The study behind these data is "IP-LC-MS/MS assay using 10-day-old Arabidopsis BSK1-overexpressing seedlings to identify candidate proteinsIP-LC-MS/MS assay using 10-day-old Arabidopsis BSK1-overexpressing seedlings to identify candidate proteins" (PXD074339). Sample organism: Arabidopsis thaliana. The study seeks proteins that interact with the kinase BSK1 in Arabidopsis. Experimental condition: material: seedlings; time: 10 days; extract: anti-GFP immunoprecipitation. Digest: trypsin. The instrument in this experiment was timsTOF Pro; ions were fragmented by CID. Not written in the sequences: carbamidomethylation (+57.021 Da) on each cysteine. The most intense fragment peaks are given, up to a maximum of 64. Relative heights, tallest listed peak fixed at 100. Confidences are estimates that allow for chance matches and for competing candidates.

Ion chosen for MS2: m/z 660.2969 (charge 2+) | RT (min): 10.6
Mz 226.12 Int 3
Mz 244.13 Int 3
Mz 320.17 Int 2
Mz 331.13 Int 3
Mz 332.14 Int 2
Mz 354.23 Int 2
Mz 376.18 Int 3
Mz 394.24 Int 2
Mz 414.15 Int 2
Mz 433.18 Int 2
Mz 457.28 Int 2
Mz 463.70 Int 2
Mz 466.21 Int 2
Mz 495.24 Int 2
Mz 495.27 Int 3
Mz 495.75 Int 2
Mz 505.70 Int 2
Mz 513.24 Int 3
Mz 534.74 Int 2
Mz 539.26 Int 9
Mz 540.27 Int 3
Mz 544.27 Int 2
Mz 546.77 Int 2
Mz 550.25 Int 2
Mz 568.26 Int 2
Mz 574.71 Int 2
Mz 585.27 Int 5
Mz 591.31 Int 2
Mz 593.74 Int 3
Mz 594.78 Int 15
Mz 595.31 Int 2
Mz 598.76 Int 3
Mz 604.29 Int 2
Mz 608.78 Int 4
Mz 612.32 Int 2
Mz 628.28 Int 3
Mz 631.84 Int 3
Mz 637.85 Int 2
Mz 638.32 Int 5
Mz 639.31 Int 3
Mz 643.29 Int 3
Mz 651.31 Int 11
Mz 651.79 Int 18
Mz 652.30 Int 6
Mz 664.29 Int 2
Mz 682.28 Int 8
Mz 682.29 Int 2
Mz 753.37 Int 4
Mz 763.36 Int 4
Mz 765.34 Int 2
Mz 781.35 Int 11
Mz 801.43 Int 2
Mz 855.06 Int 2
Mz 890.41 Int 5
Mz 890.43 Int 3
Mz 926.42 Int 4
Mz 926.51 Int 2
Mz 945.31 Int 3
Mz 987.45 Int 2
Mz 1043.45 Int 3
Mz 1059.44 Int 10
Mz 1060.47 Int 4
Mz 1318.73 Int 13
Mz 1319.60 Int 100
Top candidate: ESNVHDVYDKN (0.99)
Formula: C55H82N16O22; Mass error: +0.2 ppm; Explained intensity: 54%; Cleavages seen: 6 of 10
Fragment assignments: 1319.60: p; 651.79: p-NH3^2+; 781.35: b7; 1059.44: b9; 539.26: y4; 682.28: b6; 890.41: y7; 638.32: y5; 585.27: b10-H2O^2+; 331.13: b3; 244.13: y2-NH3; 376.18: y3; 495.24: y8^2+; 463.70: b8-H2O^2+; 466.21: internal NVHD